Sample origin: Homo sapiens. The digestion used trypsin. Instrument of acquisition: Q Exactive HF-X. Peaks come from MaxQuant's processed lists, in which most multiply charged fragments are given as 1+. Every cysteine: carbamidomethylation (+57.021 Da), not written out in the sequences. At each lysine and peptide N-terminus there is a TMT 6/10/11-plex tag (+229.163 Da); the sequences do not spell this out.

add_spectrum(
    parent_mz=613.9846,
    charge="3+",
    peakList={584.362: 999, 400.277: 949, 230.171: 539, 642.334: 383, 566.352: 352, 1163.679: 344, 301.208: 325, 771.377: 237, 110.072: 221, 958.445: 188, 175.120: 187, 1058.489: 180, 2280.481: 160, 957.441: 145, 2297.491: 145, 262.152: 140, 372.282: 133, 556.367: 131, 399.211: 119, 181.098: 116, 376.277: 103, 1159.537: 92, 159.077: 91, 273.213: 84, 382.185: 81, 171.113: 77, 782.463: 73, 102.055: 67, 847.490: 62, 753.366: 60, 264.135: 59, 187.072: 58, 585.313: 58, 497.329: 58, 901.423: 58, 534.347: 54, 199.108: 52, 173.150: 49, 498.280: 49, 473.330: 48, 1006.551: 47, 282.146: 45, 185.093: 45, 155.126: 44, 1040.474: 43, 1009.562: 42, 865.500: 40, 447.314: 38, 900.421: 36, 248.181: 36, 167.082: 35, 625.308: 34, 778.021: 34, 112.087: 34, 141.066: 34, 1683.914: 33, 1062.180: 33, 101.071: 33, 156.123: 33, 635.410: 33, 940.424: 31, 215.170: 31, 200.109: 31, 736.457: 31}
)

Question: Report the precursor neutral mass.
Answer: Neutral mass = 3 × (m/z − 1.00728) = 1838.932 Da.

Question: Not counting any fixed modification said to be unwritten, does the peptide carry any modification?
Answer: No.

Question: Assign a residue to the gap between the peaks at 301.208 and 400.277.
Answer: The difference is 99.069, which corresponds to valine (V), residue mass 99.068.

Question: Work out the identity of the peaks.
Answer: y1 +R 175.120 | y2 +S 262.152 | y3 +H 399.211 | y3^2 200.109 | y4 +V 498.280 | y5 +S 585.313 | y6 +G 642.334 | y7 +E 771.377 | y8 +E 900.421 | y9 +G 957.441 | y10 +T 1058.489 | y11 +T 1159.537 | b1 +A 301.208 | b2 +V 400.277 | b3 +P 497.329 | b4 +S 584.362 | b6 +PT 782.463 | y3-17 382.185 | y6-17 625.308 | y7-18 753.366 | y10-18 1040.474 | b4-18 566.352 | b7-18 865.500 | a1 273.213 | a2 372.282 | a4 556.367 | TG-18 internal 141.066 | TG internal 159.077 | PS-18 internal 167.082 | PT-28 internal 171.113 | PT-18 internal 181.098 | PS internal 185.093 | GE internal 187.072 | PT internal 199.108 | PSP-18 internal 264.135 | PSP internal 282.146 | Imm-E 102.055 | Imm-H 110.072 | Imm-R-17 112.087 | cleaved tag 230.171

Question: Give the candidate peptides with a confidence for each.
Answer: AVPSPTTGEEGSVHSR
Match confidence: very high, 99%
Alternative assignments: none found

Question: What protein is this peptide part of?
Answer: NHS-like protein 1 (NHSL1, Q5SYE7), residues 1230 to 1245.

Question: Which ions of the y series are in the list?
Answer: y1, y2, y3, y4, y5, y6, y7, y8, y9, y10 and y11.

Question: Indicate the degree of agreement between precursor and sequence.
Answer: The calculated m/z comes out at 613.9848, for an error of -0.3 ppm.